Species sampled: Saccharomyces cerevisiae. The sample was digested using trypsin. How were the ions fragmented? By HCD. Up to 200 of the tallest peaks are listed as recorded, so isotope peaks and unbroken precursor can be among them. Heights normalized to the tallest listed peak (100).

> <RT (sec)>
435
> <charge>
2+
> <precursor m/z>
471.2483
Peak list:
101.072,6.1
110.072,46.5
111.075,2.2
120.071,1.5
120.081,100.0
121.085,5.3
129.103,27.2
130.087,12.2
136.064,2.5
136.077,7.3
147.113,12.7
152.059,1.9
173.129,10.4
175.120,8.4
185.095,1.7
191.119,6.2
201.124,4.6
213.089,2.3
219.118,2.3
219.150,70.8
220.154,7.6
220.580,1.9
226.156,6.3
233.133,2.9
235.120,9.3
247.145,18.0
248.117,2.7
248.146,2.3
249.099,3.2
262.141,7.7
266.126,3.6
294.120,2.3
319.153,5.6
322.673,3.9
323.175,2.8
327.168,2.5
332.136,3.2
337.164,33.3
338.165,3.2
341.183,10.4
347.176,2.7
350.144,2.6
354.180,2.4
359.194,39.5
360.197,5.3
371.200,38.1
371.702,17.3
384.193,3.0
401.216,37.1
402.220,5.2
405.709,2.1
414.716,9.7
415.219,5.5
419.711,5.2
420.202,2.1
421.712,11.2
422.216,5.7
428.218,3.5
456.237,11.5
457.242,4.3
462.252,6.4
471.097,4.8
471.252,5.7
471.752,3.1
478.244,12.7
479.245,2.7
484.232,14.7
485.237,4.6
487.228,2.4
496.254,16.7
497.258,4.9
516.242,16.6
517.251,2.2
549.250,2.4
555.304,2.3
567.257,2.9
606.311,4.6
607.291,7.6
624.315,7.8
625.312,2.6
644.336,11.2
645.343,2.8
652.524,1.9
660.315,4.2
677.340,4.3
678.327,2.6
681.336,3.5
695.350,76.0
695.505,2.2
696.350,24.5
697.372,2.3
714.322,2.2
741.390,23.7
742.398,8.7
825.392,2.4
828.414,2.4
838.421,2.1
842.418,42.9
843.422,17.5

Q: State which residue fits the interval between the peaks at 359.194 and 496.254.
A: The spacing comes out at 137.060. That corresponds to histidine (H), residue mass 137.059.

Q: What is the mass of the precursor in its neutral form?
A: Result 940.482 Da; calc: (m/z − 1.00728) × 2.

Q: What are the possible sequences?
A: VFAQHPDK
Estimated confidence: high

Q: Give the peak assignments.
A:
101.072	imm(Q)
110.072	imm(H)
111.075	imm(H) isotope
120.081	imm(F)
121.085	imm(F) isotope
129.103	y1-H2O
130.087	y1-NH3
147.113	y1
185.095	internal PD-CO
213.089	internal PD
219.150	a2
220.154	a2 isotope
235.120	internal HP
247.145	b2
248.146	b2 isotope
262.141	y2
266.126	internal QH
337.164	internal AQH
338.165	internal AQH isotope
341.183	y3-H2O
359.194	y3
360.197	y3 isotope
421.712	y7++
422.216	y7++ isotope
478.244	y4-H2O
479.245	y4-H2O isotope
484.232	internal FAQH
485.237	internal FAQH isotope
496.254	y4
497.258	y4 isotope
607.291	y5-NH3
624.315	y5
677.340	y6-H2O
678.327	y6-NH3
695.350	y6
696.350	y6 isotope
825.392	y7-NH3
842.418	y7
843.422	y7 isotope

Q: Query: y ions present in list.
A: y1, y2, y3, y4, y5, y6 and y7.

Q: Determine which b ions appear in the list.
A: b2.

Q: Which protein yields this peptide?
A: ARS-binding factor 2, mitochondrial (ABF2, Q02486), residues 134 to 141.

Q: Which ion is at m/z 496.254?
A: At m/z 496.254 the ion is y4, which denotes the last 4 residues (HPDK), charge 1+.